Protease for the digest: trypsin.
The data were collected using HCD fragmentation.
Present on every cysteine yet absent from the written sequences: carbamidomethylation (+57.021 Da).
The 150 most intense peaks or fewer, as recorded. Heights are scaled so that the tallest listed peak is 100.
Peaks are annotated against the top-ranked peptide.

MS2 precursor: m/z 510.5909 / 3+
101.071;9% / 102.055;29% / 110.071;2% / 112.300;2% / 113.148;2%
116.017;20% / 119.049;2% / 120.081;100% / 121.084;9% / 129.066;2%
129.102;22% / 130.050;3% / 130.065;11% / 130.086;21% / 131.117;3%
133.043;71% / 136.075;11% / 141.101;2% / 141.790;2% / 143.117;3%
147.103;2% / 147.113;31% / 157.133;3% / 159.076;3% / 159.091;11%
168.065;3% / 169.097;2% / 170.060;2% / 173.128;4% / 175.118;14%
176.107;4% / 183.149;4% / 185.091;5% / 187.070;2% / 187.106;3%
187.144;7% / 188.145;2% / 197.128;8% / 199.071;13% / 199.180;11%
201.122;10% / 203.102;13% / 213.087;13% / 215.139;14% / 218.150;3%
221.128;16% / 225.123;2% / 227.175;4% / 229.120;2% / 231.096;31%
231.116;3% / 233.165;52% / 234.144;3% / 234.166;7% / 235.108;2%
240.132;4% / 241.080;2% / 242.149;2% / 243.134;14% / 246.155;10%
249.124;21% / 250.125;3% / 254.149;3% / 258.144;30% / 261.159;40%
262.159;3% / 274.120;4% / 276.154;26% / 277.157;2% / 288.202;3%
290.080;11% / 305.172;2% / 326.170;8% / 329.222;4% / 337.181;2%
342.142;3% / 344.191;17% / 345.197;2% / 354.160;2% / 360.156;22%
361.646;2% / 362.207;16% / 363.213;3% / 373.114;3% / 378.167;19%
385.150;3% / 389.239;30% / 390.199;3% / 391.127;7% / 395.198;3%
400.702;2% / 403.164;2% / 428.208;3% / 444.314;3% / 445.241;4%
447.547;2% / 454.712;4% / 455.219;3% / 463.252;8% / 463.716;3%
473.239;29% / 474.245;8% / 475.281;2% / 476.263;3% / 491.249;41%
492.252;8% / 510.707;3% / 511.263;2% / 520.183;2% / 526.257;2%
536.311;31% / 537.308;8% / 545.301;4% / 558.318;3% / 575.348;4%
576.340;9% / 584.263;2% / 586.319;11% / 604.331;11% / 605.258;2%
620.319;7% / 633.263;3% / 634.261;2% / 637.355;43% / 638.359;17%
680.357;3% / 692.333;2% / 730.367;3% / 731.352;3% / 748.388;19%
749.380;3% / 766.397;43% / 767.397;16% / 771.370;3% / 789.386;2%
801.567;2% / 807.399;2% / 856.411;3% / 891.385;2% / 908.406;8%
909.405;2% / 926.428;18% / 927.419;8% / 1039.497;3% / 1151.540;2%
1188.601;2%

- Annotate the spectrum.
  120.081 imm(F) | 133.043 imm(C(cam)) | 233.165 a2 | 766.397 y6 | 637.355 y5 | 491.249 b4 | 261.159 b2 | 536.311 y4 | 231.096 internal TE | 147.113 y1 | 258.144 y2-H2O | 389.239 y3 | 473.239 b4-H2O | 102.055 imm(E) | 276.154 y2 | 360.156 internal FTE-H2O | 129.102 y1-H2O | 130.086 y1-NH3 | 249.124 internal FT | 378.167 internal FTE | 748.388 y6-H2O | 926.428 y7 | 638.359 y5 13C | 767.397 y6 13C | 362.207 b3 | 221.128 internal FT-CO | 243.134 internal EL | 215.139 internal EL-CO | 203.102 internal TE-CO | 213.087 internal TE-H2O | 290.080 internal CE | 586.319 b5-H2O | 604.331 b5 | 576.340 a5 | 121.084 imm(F) 13C | 492.252 b4 13C | 474.245 b4-H2O 13C | 463.252 a4 | 391.127 internal CET | 234.166 a2 13C | 454.712 y7-H2O++ | 274.120 internal LC | 390.199 internal FLE | 463.716 y7++ | 373.114 internal CET-H2O | 250.125 internal FT 13C | 363.213 b3 13C | 277.157 y2 13C | 225.123 internal EL-H2O | 403.164 internal ELC

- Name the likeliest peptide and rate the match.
    IFTELCETFLEK | 99%